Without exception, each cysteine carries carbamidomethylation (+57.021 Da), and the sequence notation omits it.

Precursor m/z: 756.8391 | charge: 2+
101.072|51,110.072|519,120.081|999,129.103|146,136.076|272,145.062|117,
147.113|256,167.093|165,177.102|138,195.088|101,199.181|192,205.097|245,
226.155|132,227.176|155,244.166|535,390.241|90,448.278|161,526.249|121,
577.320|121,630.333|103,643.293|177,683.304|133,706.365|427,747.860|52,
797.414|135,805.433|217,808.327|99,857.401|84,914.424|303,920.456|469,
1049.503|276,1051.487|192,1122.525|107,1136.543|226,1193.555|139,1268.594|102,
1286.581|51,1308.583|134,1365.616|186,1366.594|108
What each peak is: 147.113: y1 | 448.278: y4 | 577.320: y5 | 706.365: y6 | 805.433: y7 | 920.456: y8 | 1049.503: y9 | 1136.543: y10 | 1193.555: y11 | 1308.583: y12 | 1365.616: y13 | 683.304: y13²⁺ | 205.097: b2 | 129.103: y1-H2O | 177.102: a2 | 145.062: int GS | 120.081: immonium F
Best hit: FGDGSEDVEESTLK
Assignment confidence: 0.99
PTMs: none; Molecular formula: C63H97N15O28; Intensity explained: 53%; Bond coverage: 11 of 13; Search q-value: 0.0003; Protein: Mitogen-activated protein kinase kinase kinase kinase (MAP4K5, A0A8V0ZA45); Location: 383-396; Observed mass: 1511.664 Da; Residues whose order the peaks leave open: S11-L13
Further peaks fit a co-eluting peptide: LLYAHGYYTGEPK/2 at m/z 756.38, with 227.176: b2 | 244.166: y2 | 390.241: b3 | 857.401: y7 | 914.424: y8 | 1051.487: y9 | 1122.525: y10 | 1268.594: b11

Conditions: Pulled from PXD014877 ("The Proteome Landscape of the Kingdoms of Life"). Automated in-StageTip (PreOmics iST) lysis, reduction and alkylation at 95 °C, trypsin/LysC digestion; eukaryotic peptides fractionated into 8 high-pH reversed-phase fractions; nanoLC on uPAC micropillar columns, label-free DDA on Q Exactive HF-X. The sample: organism: Gallus gallus; fraction: high-pH fraction 7. Proteins were proteolysed with trypsin. The peptide ions were fragmented by HCD.